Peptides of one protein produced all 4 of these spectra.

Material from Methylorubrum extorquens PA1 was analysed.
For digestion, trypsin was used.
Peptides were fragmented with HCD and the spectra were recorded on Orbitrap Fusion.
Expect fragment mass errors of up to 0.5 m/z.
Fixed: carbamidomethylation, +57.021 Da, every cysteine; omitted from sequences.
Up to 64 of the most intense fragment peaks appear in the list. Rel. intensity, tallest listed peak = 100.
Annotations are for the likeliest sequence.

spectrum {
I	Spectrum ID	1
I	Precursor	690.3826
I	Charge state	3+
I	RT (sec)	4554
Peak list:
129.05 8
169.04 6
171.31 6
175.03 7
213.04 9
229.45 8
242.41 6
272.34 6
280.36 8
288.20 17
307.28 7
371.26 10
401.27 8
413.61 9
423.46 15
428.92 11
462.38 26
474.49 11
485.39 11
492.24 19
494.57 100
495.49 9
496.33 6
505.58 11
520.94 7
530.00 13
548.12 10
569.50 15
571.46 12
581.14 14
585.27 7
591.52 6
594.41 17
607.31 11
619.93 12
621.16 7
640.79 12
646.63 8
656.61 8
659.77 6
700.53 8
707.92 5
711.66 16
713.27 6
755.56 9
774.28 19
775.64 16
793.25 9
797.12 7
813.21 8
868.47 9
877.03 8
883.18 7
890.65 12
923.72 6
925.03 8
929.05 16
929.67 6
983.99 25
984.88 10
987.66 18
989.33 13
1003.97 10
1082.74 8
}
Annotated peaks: 288.20 y2 +LR, 401.27 y3 +I, 571.46 y5 +GI, 775.64 y7 +GM[Oxidation], 890.65 y8 +D, 987.66 y9 +P, 494.57 y9^2, 242.41 b2 +LK, 371.26 b3 +E, 569.50 b5 +VV, 755.56 b7 +AD, 868.47 b8 +L, 1082.74 b10 +DV, 700.53 y6-18
Candidates:
  LKEVVADLDVPDGM[Oxidation]GIILR, probability 99%

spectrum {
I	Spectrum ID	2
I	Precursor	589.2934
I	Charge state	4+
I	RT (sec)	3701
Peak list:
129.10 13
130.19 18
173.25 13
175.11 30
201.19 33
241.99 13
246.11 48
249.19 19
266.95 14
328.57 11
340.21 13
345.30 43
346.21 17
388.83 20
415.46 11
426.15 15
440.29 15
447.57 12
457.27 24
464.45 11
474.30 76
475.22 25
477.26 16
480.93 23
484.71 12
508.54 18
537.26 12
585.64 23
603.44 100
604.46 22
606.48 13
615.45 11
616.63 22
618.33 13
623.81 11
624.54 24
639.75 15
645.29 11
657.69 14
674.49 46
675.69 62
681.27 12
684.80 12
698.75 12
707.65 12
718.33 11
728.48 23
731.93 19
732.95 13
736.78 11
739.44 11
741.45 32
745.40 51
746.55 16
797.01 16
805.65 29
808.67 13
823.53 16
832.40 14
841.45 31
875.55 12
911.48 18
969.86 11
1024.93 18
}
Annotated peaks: 175.11 y1 +R, 246.11 y2 +A, 345.30 y3 +V, 173.25 y3^2, 474.30 y4 +E, 603.44 y5 +E, 674.49 y6 +A, 745.40 y7 +A, 808.67 y15^2, 739.44 b6, 911.48 b8 +TA, 684.80 b12^2, 805.65 b14^2 +LE, 728.48 y7-17, 249.19 b2-18, 477.26 b4-18, 675.69 b12-18^2, 475.22 y4 M+1, 604.46 y5 M+1, 746.55 y7 M+1
Candidates:
  EHDIEDTALKTNLEAAEEVAR, probability 99%

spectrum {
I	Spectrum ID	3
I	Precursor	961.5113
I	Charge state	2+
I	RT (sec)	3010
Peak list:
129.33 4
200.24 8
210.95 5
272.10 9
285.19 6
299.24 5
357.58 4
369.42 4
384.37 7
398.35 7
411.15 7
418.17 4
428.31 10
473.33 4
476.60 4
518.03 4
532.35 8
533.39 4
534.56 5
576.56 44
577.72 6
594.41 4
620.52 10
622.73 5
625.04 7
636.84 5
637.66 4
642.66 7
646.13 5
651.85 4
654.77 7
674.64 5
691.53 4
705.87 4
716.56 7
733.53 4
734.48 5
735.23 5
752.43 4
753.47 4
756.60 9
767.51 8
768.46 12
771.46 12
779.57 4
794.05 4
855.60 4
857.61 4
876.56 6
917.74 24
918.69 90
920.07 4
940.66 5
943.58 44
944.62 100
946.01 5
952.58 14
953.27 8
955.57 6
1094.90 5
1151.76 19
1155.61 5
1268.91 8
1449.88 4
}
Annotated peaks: 272.10 y2 +PR, 428.31 y3 +R, 767.51 y6 +LPE, 1151.76 y10, 576.56 y10^2, 734.48 y14^2, 876.56 y17^2 +QVG, 299.24 b3 +VAQ, 398.35 b4 +V, 771.46 b9, 955.57 b11 +AL, 1155.61 b13 +AE, 1449.88 y14-18, 952.58 precursor-18^2
Candidates:
  VAQVGGSGDALAELPERPR, probability 99%

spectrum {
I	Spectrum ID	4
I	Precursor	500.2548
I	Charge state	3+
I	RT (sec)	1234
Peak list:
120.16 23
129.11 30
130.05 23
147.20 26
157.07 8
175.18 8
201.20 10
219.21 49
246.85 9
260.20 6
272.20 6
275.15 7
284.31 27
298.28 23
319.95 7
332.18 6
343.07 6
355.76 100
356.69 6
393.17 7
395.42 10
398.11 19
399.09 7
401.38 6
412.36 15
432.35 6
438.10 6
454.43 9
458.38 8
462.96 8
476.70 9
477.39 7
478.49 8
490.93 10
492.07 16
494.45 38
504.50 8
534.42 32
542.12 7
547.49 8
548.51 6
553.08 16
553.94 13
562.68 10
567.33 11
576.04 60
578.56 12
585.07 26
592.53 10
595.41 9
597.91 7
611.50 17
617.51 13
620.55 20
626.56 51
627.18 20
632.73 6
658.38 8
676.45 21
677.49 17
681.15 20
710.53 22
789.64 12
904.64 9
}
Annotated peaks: 147.20 y1 +K, 260.20 y2 +L, 432.35 y4 +TA, 547.49 y5 +D, 676.45 y6 +E, 789.64 y7 +I, 395.42 y7^2, 904.64 y8 +D, 458.38 b4, 595.41 b5 +H, 298.28 b5^2, 710.53 b6 +D, 355.76 b6^2, 412.36 b7^2 +I, 534.42 b9^2 +ED, 585.07 b10^2 +T, 620.55 b11^2 +A, 129.11 y1-18, 658.38 y6-18, 576.04 b10-18^2, 611.50 b11-18^2, 567.33 a5, 476.70 b8^2 or y12^3, 494.45 precursor-18^3
Candidates:
  ATREHDIEDTALK, probability 99%

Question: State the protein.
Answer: Ribonuclease E (rne, A0AAX3WBP7).

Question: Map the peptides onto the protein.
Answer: VAQVGGSGDALAELPERPR (332-350), LKEVVADLDVPDGMGIILR (420-438), ATREHDIEDTALK (577-589), EHDIEDTALKTNLEAAEEVAR (580-600).

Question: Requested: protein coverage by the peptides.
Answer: Of 1049 residues, they cover 62 (6%).